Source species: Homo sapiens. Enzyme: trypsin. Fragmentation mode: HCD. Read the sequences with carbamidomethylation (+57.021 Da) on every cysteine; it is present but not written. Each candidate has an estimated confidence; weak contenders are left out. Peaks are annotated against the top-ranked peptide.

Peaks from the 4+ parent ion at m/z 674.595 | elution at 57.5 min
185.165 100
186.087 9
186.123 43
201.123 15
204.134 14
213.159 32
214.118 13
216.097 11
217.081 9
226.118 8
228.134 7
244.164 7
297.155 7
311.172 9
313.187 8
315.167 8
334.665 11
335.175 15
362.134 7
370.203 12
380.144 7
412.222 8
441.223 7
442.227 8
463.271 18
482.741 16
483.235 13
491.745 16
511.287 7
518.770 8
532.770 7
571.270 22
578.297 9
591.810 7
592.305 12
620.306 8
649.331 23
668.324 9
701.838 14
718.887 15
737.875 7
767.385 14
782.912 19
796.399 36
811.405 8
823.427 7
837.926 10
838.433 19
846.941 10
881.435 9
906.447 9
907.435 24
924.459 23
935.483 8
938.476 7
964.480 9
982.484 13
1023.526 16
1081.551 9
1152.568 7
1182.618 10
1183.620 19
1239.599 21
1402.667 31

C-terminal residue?
That is lysine (K).

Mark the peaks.
204.134 y_2, 335.175 y_3, 463.271 y_4, 578.297 y_5, 649.331 y_6, 796.399 y_7, 924.459 y_8, 1023.526 y_9, 1152.568 y_10, 1239.599 y_11, 620.306 y_11 2+, 1402.667 y_12, 701.838 y_12 2+, 213.159 b_2, 186.123 y_2-H2O, 906.447 y_8-H2O, 907.435 y_8-NH3, 185.165 a_2, 201.123 int. TV, 214.118 int. VN, 216.097 int. NT, 217.081 int. SE, 228.134 int. VQ, 297.155 int. VNT-H2O, 311.172 int. PVN, 313.187 int. PSK, 315.167 int. VNT, 362.134 int. YSE-H2O, 380.144 int. YSE, 412.222 int. PVNT, 442.227 int. PSKE, 511.287 int. PVNTV, 571.270 int. PSKEE, 668.324 int. PSKEEP

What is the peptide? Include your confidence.
VLPSKEEPVNTVYSEVQFADKMGK
Match probability: 99%

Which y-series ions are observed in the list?
y2, y3, y4, y5, y6, y7, y8, y9, y10, y11 and y12.